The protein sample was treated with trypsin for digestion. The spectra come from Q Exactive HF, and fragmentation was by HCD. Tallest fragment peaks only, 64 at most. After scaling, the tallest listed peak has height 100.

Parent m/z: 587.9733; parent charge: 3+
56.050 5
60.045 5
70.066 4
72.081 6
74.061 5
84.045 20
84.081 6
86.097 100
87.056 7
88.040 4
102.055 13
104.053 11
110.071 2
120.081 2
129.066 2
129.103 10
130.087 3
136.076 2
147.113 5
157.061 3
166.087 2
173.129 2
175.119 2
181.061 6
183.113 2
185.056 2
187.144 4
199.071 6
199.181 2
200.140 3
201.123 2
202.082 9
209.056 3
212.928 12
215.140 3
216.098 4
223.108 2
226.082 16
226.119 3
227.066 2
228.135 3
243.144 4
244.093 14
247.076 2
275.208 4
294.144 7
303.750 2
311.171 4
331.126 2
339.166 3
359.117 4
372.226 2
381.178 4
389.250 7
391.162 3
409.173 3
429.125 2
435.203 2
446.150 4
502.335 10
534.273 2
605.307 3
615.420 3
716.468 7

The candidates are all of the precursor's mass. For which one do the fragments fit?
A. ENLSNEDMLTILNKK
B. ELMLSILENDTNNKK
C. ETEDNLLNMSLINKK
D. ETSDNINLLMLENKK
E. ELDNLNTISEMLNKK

Option A. Match counts for b and y ions: 8 for A, 4 for B, 6 for C, 4 for D and 5 for E.

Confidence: almost certain
Ion assignments: 147.11 = y1, 74.06 = y1++, 275.21 = y2, 389.25 = y3, 502.34 = y4, 615.42 = y5, 716.47 = y6, 244.09 = b2, 129.10 = y1-H2O, 130.09 = y1-NH3, 372.23 = y3-NH3, 226.08 = b2-H2O, 227.07 = b2-NH3, 339.17 = b3-H2O, 102.06 = a1, 216.10 = a2, 173.13 = internal LS-CO, 183.11 = internal LS-H2O, 187.14 = internal LT-CO, 200.14 = internal NL-CO, 201.12 = internal LS, 202.08 = internal SN, 215.14 = internal LT, 228.14 = internal NL, 243.14 = internal NK, 247.08 = internal DM, 331.13 = internal SNE, 359.12 = internal NED, 446.15 = internal SNED, 60.05 = imm(S), 84.05 = imm(E-H2O), 84.08 = imm(K-NH3), 86.10 = imm(L/I), 87.06 = imm(N), 88.04 = imm(D), 104.05 = imm(M)